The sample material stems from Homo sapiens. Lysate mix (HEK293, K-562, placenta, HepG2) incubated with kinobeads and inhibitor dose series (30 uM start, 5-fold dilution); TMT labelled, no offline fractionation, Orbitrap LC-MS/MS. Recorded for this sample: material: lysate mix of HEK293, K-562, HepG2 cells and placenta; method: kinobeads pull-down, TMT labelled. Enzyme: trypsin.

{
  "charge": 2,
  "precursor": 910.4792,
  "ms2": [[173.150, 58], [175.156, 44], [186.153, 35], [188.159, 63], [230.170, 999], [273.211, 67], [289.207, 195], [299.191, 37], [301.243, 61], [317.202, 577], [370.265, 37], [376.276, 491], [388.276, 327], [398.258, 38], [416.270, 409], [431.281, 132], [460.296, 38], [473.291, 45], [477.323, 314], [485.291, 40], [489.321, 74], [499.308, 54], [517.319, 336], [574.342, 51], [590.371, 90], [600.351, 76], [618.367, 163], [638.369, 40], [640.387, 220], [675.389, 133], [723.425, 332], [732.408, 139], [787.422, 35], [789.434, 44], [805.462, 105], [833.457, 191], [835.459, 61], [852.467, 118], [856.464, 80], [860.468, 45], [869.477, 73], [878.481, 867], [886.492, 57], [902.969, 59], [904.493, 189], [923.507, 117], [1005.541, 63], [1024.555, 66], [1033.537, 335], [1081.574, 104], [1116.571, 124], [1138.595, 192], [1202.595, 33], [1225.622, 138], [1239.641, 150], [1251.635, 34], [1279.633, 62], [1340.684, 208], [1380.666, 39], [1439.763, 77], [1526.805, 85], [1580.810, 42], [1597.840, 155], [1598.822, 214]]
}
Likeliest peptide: (tmt)-SVTTGGTAEM(ox)YTK(tmt)
Estimated confidence: confident
Modified residues: a TMT 6/10/11-plex tag on the N-terminus, oxidation on M10 and a TMT 6/10/11-plex tag on K13
Formula: C72[13C]8H132N16[15N]2O27S
Theoretical neutral mass: 1818.9439 Da
Matched intensity: 81%
Bond coverage: 12 of 12
Source protein: Ribosyldihydronicotinamide dehydrogenase [quinone] (NQO2, P16083)
Precursor neutral mass: 1818.944 Da
Assigned peaks:
230.170	intact tag
878.481	parent-CH4SO++
317.202	b1
376.276	y1
416.270	b2
517.319	b3
1033.537	b9
723.425	y4-CH4SO
388.276	a2
477.323	y2
640.387	y3
1340.684	y11-CH4SO
289.207	a1
1138.595	y9-CH4SO
833.457	b7
904.493	b8
618.367	b4
1239.641	y10-CH4SO
732.408	b6
675.389	b5
1116.571	b10-CH4SO
852.467	y5-CH4SO
923.507	y6-CH4SO
805.462	a7
1081.574	y8-CH4SO
590.371	a4
1439.763	y12-CH4SO
600.351	b4-H2O
489.321	a3
1024.555	y7-CH4SO
1005.541	a9
1279.633	b11-CH4SO
499.308	b3-H2O
398.258	b2-H2O
460.296	y2-NH3
787.422	y4
1202.595	y9